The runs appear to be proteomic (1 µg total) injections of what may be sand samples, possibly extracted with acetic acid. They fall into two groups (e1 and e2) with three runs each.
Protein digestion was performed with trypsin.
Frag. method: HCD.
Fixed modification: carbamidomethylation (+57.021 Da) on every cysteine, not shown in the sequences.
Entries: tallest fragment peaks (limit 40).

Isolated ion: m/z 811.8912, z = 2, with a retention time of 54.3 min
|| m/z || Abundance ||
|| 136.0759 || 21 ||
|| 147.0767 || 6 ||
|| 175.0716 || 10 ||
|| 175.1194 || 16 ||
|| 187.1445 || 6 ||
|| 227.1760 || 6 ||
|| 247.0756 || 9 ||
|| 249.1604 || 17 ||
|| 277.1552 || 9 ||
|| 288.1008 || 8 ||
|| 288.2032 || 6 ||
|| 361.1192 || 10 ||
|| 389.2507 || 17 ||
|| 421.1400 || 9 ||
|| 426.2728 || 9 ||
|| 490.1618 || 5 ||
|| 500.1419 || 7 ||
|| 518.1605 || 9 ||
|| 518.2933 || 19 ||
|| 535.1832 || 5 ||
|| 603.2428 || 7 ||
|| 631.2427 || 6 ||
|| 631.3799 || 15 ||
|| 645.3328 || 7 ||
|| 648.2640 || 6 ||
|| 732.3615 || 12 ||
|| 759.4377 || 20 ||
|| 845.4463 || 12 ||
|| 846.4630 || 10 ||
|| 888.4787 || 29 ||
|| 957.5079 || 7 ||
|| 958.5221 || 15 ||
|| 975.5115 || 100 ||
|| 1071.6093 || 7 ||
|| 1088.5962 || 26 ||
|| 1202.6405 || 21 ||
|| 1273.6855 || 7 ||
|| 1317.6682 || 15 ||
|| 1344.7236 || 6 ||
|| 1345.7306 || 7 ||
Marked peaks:
a2 147.0767
b2 175.0716
y1 175.1194
int. MD 247.0756
b3-H2O 288.1008
y2 288.2032
int. MDN 361.1192
y3 389.2507
b4 421.1400
b5-NH3 518.1605
y4 518.2933
b5 535.1832
b6-NH3 631.2427
y5 631.3799
b6 648.2640
y6 759.4377
y7 888.4787
y8-H2O 957.5079
y8 975.5115
y9 1088.5962
y10 1202.6405
y11 1317.6682
Rank 1: SSMDNLSEQIETLR
Match probability: 99%
Mods: none
Chemical formula: C65H111N19O27S
Precursor error: +3.8 ppm
Bonds covered: 12 of 13
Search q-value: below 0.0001
Precursor neutral mass: 1621.768 Da